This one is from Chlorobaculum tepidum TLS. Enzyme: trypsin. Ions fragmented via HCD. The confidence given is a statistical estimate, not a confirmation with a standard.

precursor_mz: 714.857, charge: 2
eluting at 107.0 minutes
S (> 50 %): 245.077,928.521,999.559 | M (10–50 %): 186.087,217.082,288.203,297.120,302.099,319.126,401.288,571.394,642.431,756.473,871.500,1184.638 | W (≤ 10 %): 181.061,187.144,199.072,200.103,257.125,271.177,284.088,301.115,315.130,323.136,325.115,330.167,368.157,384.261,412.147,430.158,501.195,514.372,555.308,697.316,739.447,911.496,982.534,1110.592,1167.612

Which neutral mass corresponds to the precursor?
1427.699 Da [(m/z − 1.00728) × 2].

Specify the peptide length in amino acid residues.
14 amino acid residues.

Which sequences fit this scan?
DEGQAGDNAGLLLR
Match probability: 99%
Next best: nothing close

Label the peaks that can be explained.
288.203 is y2 +LR, 401.288 is y3 +L, 514.372 is y4 +L, 571.394 is y5 +G, 642.431 is y6 +A, 756.473 is y7 +N, 871.500 is y8 +D, 928.521 is y9 +G, 999.559 is y10 +A, 1184.638 is y12 +GQ, 245.077 is b2 +DE, 302.099 is b3 +G, 430.158 is b4 +Q, 501.195 is b5 +A, 271.177 is y2-NH3, 384.261 is y3-NH3, 739.447 is y7-NH3, 911.496 is y9-NH3, 982.534 is y10-NH3, 1110.592 is y11-NH3, 555.308 is y11-H2O++, 1167.612 is y12-NH3, 284.088 is b3-H2O, 412.147 is b4-H2O, 217.082 is a2, 186.087 is internal GQ, 200.103 is internal QA, 257.125 is internal GQA, 297.120 is internal EGQ-H2O, 301.115 is internal DNA, 315.130 is internal EGQ

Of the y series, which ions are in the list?
y2, y3, y4, y5, y6, y7, y8, y9, y10 and y12.

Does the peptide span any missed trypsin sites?
None present.

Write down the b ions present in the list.
b2, b3, b4 and b5.